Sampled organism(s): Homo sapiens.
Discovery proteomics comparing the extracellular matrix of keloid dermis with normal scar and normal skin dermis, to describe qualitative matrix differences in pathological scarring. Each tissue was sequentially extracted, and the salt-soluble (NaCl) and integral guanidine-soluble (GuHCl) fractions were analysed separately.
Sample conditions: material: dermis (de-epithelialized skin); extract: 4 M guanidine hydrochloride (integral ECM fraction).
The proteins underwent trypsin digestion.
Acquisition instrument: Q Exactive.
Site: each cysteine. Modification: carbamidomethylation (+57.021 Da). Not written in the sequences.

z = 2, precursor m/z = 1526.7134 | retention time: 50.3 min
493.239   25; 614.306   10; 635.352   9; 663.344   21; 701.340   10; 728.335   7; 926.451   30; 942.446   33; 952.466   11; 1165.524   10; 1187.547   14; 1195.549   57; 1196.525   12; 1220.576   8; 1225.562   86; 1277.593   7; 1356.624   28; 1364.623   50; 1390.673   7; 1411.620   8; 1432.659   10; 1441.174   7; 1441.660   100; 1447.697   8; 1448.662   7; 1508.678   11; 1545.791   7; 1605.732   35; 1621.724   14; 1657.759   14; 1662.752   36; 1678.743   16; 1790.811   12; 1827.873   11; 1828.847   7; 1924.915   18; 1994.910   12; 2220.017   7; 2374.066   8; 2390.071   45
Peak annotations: [(493.239, "internal-PGPP[+15.9949]GA"), (614.306, "y6"), (635.352, "a8"), (663.344, "b8"), (701.340, "y7"), (942.446, "y10"), (1195.549, "y25^2+"), (1225.562, "y13"), (1364.623, "y29^2+"), (1390.673, "b15"), (1411.620, "y15"), (1432.659, "y31-H2O^2+"), (1441.660, "y31^2+"), (1447.697, "b16"), (1508.678, "y16"), (1605.732, "y17"), (1662.752, "y18"), (1790.811, "y19"), (1827.873, "b20"), (1924.915, "b21"), (1994.910, "y21"), (2220.017, "y23"), (2390.071, "y25")]
First choice: GLPGPP[+15.9949]GAP[+15.9949]GPQGFQGPPGEPGEP[+15.9949]GASGPMGPR (doubtful); else GLPGPP[+15.9949]GAP[+15.9949]GPQGFQGPPGEP[+15.9949]GEPGASGPMGPR (doubtful); else GLP[+15.9949]GPPGAP[+15.9949]GPQGFQGPPGEPGEP[+15.9949]GASGPMGPR (doubtful)
The fragments leave the site open.
Measured neutral mass: 3051.412 Da